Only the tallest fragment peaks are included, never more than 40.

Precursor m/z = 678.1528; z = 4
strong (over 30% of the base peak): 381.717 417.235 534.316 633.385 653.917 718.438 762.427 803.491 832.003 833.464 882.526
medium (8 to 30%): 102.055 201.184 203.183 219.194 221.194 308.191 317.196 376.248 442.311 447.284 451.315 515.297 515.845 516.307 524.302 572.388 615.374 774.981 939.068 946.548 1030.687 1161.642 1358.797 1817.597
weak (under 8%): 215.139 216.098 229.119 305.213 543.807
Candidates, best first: {"(+304.21)-AASVEALTGGIEYLFK(+304.21)K(+304.21)": "99%"}
Monoisotopic mass: 2708.5881 Da; Share of listed intensity explained: 75%; Cleavages seen: 16 of 16; Observed mass: 2708.582 Da
Explained peaks:
y(1)	451.315
y(2)(2+)	442.311
y(3)	1030.687
y(3)(2+)	515.845
y(4)(2+)	572.388
y(5)(2+)	653.917
y(6)(2+)	718.438
y(7)(2+)	774.981
y(8)(2+)	803.491
y(9)(2+)	832.003
y(10)(2+)	882.526
y(11)(2+)	939.068
b(1)	376.248
b(2)	447.284
b(3)	534.316
b(4)	633.385
b(5)	762.427
b(6)	833.464
b(7)	946.548
b(10)	1161.642
b(3)-H2O	516.307
b(4)-H2O	615.374
internal LT	215.139
internal TGG	216.098
internal VE	229.119
imm(E)	102.055
intact tag	305.213

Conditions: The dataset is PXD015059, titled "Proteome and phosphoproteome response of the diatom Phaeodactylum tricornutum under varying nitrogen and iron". organism=Phaeodactylum tricornutum. Sample details: material: cells; fraction: fraction 1. Spectrometer: LTQ Orbitrap Velos.